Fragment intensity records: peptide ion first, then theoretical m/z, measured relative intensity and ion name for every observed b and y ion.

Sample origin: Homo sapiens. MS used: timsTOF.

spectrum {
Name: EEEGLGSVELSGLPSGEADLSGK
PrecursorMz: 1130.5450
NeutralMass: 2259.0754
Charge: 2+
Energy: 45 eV
Ion m/z | I(rel) | ion
---: | ---: | ---:
1043.489 | 95 | b10
1073.547 | 49 | y11
1130.521 | 92 | b11
1130.569 | 100 | y12
1217.601 | 73 | y13
}

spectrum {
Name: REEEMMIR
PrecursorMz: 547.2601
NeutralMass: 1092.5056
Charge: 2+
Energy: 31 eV
Ion m/z | I(rel) | ion
---: | ---: | ---:
415.194 | 35 | b3
544.236 | 100 | b4
550.284 | 14 | y4
675.277 | 59 | b5
679.327 | 33 | y5
806.317 | 24 | b6
808.369 | 33 | y6
919.401 | 32 | b7
937.412 | 27 | y7
}

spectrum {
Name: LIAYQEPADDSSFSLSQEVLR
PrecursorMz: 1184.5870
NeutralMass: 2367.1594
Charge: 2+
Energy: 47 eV
Ion m/z | I(rel) | ion
---: | ---: | ---:
288.203 | 14 | y2
298.213 | 13 | b3
387.271 | 23 | y3
461.276 | 8 | b4
516.314 | 24 | y4
589.334 | 31 | b5
644.373 | 12 | y5
718.377 | 100 | b6
731.405 | 27 | y6
815.430 | 7 | b7
844.489 | 16 | y7
886.467 | 23 | b8
931.521 | 30 | y8
1001.494 | 18 | b9
1078.589 | 15 | y9
1116.521 | 9 | b10
1165.621 | 6 | y10
1203.553 | 16 | b11
1252.653 | 11 | y11
1290.585 | 13 | b12
1367.680 | 10 | y12
1437.653 | 6 | b13
1482.707 | 4 | y13
1524.685 | 11 | b14
1553.744 | 12 | y14
1637.769 | 6 | b15
1650.797 | 15 | y15
}

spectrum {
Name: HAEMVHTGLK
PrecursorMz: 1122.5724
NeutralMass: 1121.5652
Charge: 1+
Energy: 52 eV
Ion m/z | I(rel) | ion
---: | ---: | ---:
469.186 | 37 | b4
555.325 | 45 | y5
568.255 | 37 | b5
654.393 | 61 | y6
705.314 | 41 | b6
785.434 | 100 | y7
806.361 | 29 | b7
863.383 | 56 | b8
914.476 | 28 | y8
976.467 | 34 | b9
}

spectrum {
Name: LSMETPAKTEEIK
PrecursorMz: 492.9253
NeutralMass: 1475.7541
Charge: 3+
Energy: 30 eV
Ion m/z | I(rel) | ion
---: | ---: | ---:
260.197 | 46 | y2
389.239 | 25 | y3
429.723 | 51 | b8^2
458.261 | 27 | y8^2
480.247 | 44 | b9^2
518.282 | 23 | y4
544.768 | 62 | b10^2
562.254 | 18 | b5
573.306 | 48 | y10^2
609.290 | 100 | b11^2
619.330 | 43 | y5
682.342 | 64 | y12^2
818.462 | 22 | y7
858.439 | 26 | b8
1217.572 | 20 | b11
}

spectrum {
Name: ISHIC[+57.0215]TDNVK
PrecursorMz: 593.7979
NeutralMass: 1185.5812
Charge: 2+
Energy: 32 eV
Ion m/z | I(rel) | ion
---: | ---: | ---:
338.182 | 71 | b3
360.224 | 21 | y3
451.266 | 38 | b4
475.251 | 50 | y4
576.299 | 75 | y5
611.297 | 48 | b5
712.345 | 13 | b6
736.329 | 100 | y6
827.372 | 20 | b7
849.413 | 70 | y7
941.415 | 64 | b8
986.472 | 20 | y8
1040.483 | 62 | b9
1073.504 | 52 | y9
}

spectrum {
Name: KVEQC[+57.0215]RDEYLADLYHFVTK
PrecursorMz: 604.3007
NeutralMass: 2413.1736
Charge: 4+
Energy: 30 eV
Ion m/z | I(rel) | ion
---: | ---: | ---:
248.160 | 48 | y2
316.182 | 76 | y5^2
347.229 | 39 | y3
454.255 | 87 | y7^2
458.719 | 51 | b7^2
494.297 | 27 | y4
547.287 | 57 | y9^2
603.830 | 84 | y10^2
604.772 | 63 | b9^2
631.356 | 34 | y5
661.314 | 75 | b10^2
696.832 | 100 | b11^2
754.346 | 77 | b12^2
794.420 | 61 | y6
1208.536 | 20 | b9
}

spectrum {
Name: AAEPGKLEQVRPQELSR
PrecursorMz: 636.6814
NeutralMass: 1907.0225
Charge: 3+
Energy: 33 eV
Ion m/z | I(rel) | ion
---: | ---: | ---:
369.177 | 45 | b4
375.235 | 57 | y3
512.277 | 66 | b10^2
621.333 | 69 | y10^2
632.336 | 27 | y5
638.854 | 100 | b12^2
667.377 | 31 | b7
677.875 | 63 | y11^2
729.389 | 16 | y6
767.405 | 40 | b14^2
770.434 | 52 | y13^2
796.420 | 40 | b8
818.960 | 60 | y14^2
867.463 | 43 | b16^2
883.481 | 33 | y15^2
919.000 | 46 | y16^2
}

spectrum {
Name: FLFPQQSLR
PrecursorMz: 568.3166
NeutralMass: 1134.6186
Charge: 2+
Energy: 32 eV
Ion m/z | I(rel) | ion
---: | ---: | ---:
261.160 | 48 | b2
288.203 | 61 | y2
375.235 | 46 | y3
503.294 | 80 | y4
631.352 | 26 | y5
728.405 | 28 | y6
761.398 | 100 | b6
875.473 | 37 | y7
988.557 | 29 | y8
}

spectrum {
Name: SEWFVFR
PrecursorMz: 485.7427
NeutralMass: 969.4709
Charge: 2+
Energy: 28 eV
Ion m/z | I(rel) | ion
---: | ---: | ---:
322.187 | 18 | y2
421.256 | 57 | y3
568.324 | 89 | y4
754.404 | 100 | y5
883.446 | 23 | y6
}

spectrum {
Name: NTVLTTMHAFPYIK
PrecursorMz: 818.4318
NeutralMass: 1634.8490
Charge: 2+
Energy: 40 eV
Ion m/z | I(rel) | ion
---: | ---: | ---:
260.197 | 44 | y2
315.166 | 69 | b3
423.260 | 25 | y3
428.250 | 57 | b4
520.313 | 69 | y4
529.298 | 100 | b5
630.346 | 34 | b6
667.381 | 45 | y5
738.419 | 53 | y6
875.477 | 61 | y7
898.445 | 69 | b8
969.482 | 58 | b9
1006.518 | 24 | y8
1107.566 | 33 | y9
1116.551 | 45 | b10
1208.613 | 75 | y10
1321.697 | 25 | y11
1376.667 | 58 | b12
1420.766 | 26 | y12
1489.751 | 27 | b13
}

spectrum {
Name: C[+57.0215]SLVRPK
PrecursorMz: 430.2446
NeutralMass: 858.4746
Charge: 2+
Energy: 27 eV
Ion m/z | I(rel) | ion
---: | ---: | ---:
244.166 | 15 | y2
248.070 | 9 | b2
361.154 | 12 | b3
400.267 | 60 | y3
460.222 | 15 | b4
499.335 | 49 | y4
612.419 | 91 | y5
616.324 | 9 | b5
699.451 | 100 | y6
713.376 | 5 | b6
}

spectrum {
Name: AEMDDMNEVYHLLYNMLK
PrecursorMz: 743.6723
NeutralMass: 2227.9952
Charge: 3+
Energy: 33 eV
Ion m/z | I(rel) | ion
---: | ---: | ---:
332.127 | 76 | b3
668.253 | 73 | b11^2
949.445 | 96 | y15^2
1014.965 | 100 | y16^2
1031.571 | 50 | y8
1194.634 | 100 | y9
}